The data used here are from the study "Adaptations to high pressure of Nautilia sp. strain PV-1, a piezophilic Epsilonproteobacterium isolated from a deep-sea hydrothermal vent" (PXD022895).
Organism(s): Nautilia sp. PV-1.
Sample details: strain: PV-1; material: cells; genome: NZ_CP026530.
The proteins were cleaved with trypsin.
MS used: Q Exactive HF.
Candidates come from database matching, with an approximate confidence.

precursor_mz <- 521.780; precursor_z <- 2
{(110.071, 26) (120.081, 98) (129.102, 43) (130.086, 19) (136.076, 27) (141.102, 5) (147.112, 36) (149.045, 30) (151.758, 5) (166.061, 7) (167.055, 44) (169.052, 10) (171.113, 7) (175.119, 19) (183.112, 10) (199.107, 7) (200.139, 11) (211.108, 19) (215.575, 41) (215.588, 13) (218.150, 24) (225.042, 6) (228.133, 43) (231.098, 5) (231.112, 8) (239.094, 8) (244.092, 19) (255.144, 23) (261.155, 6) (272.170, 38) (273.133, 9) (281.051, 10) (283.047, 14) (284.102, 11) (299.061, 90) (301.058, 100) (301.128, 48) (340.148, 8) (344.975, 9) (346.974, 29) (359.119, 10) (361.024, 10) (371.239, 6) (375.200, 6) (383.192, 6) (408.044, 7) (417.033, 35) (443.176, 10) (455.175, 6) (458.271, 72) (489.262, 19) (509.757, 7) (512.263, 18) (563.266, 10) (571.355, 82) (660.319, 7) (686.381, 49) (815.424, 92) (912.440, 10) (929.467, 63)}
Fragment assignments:
  175.119 y1
  200.139 a2
  211.108 b2-NH3
  228.133 b2
  255.144 y2-NH3
  272.170 y2
  340.148 b3-NH3
  359.119 internal NED
  371.239 y3
  455.175 b4-NH3
  458.271 y4
  571.355 y5
  686.381 y6
  815.424 y7
  912.440 y8-NH3
  929.467 y8
Ranked matches:
1. INEDISVPR (confidence 99%)
PTMs: none; Molecular formula: C44H75N13O16; Calculated monoisotopic mass: 1041.5455 Da; Matched intensity: 36%; Cleavages seen: 8 of 8; Order not fixed by the main ion series: none